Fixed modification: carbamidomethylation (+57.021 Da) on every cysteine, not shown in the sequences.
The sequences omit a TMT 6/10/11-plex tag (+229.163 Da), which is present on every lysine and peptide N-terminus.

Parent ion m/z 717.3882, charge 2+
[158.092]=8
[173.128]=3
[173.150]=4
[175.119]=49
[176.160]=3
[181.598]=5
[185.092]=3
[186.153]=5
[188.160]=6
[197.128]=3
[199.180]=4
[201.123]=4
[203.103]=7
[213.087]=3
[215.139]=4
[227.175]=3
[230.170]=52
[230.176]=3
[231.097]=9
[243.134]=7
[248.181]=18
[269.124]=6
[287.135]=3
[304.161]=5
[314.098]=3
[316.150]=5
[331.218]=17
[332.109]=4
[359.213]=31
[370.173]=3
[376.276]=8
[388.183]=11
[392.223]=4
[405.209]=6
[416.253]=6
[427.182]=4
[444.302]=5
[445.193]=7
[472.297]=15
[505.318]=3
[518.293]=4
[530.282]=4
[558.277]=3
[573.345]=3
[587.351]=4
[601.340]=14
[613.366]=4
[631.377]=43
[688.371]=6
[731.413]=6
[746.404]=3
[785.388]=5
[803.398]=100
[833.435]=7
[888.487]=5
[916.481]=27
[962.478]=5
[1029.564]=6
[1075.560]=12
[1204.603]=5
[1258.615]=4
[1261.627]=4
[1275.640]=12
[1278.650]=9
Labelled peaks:
  175.119 y1
  304.161 y2
  405.209 y3
  518.293 y4
  631.377 y5
  746.404 y6
  833.435 y7
  962.478 y8
  1075.560 y9
  359.213 b1
  472.297 b2
  601.340 b3
  688.371 b4
  803.398 b5
  916.481 b6
  1029.564 b7
  158.092 y1-NH3
  287.135 y2-NH3
  388.183 y3-NH3
  613.366 y5-H2O
  785.388 b5-H2O
  331.218 a1
  444.302 a2
  573.345 a3
  888.487 a6
  197.128 internal-IT-H2O
  199.180 internal-LI-CO
  203.103 internal-TE-CO
  213.087 internal-TE-H2O
  215.139 internal-IT
  227.175 internal-LI
  231.097 internal-TE
  243.134 internal-LE
  314.098 internal-ESD-H2O
  316.150 internal-SDL
  332.109 internal-ESD
  445.193 internal-LESD
  230.170 intact tag
Sequences that fit:
* ELESDLITER (prob. 99%)
Mods: only the fixed ones; Elemental formula: C58[13C]4H105N14[15N]O23; Calculated mass: 1432.7612 Da; Precursor error: +0.4 ppm; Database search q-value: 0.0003; Source protein: Golgin subfamily A member 4 (Golga4, Q5U4E6); Protein's organism: Rattus norvegicus; Order taken from the database: none

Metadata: Source organism: Rattus norvegicus. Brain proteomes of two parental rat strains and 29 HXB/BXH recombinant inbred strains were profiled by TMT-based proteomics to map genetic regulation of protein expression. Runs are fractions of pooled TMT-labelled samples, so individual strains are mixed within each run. The protease used was trypsin. Fragmentation: HCD; instrument: Orbitrap Fusion.